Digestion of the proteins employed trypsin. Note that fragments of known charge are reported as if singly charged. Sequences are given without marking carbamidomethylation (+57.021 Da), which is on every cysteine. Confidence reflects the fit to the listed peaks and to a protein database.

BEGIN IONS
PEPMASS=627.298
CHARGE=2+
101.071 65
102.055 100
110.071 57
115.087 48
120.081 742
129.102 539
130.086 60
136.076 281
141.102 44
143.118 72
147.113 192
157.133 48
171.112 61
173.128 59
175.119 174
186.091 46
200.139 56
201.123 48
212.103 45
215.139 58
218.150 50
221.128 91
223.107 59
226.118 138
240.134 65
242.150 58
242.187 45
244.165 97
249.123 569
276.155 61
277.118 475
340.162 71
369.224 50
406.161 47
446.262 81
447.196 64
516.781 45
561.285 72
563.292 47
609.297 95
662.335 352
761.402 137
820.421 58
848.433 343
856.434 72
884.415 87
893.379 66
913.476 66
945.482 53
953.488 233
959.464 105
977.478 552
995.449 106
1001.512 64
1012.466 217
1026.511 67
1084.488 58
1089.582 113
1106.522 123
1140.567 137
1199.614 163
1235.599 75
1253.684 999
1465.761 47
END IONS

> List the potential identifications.
1. FEESVTDAVEK (confident)

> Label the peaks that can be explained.
immonium E = 102.055, immonium F = 120.081, y1-H2O = 129.102, y1-NH3 = 130.086, AV-CO internal = 143.118, y1 = 147.113, AV internal = 171.112, VT-CO internal = 173.128, VT internal = 201.123, a2 = 249.123, y2 = 276.155, b2 = 277.118, b3 = 406.161, y4 = 446.262, y5 = 561.285, y6 = 662.335, y7 = 761.402, y8 = 848.433, y9-H2O = 959.464, y9 = 977.478, y10 = 1106.522

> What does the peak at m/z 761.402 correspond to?
That peak, m/z 761.402, is y7: the last 7 residues (VTDAVEK), charge 1+.

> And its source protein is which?
Argininosuccinate lyase, chloroplastic-like (LOC104242916, A0A1U7XWD9, Nicotiana sylvestris), residues 79 to 89; it is shared, with other genes numbering 2.

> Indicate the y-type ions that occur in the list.
y1, y2, y4, y5, y6, y7, y8, y9 and y10.